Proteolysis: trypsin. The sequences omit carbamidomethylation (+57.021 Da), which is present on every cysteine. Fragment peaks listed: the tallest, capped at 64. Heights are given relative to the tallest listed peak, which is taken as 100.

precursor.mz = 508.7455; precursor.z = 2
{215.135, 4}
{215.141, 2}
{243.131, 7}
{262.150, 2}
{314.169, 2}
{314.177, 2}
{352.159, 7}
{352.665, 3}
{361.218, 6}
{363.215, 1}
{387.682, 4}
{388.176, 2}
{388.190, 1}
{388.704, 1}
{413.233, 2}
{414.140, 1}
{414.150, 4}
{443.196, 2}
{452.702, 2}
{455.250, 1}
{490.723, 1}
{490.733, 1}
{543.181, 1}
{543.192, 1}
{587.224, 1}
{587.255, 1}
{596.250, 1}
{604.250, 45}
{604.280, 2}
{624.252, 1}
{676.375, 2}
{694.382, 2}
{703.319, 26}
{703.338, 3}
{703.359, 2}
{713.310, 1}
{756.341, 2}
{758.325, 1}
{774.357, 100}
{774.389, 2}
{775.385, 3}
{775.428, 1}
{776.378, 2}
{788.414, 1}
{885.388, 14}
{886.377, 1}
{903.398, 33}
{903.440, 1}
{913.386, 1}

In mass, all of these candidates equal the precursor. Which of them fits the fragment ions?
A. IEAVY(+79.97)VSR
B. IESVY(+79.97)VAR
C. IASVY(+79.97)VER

Candidate A.

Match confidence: 0.99
Ion assignments:
215.141 → a2
243.131 → b2
262.150 → y2
314.169 → b3
352.159 → y5²⁺
361.218 → y3
387.682 → y6²⁺
413.233 → b4
414.140 → internal AVY(+79.97)
443.196 → y7-H2O²⁺
543.181 → internal EAVY(+79.97)
587.224 → y4-NH3
604.250 → y4
703.319 → y5
756.341 → y6-H2O
774.357 → y6
885.388 → y7-H2O
886.377 → y7-NH3
903.398 → y7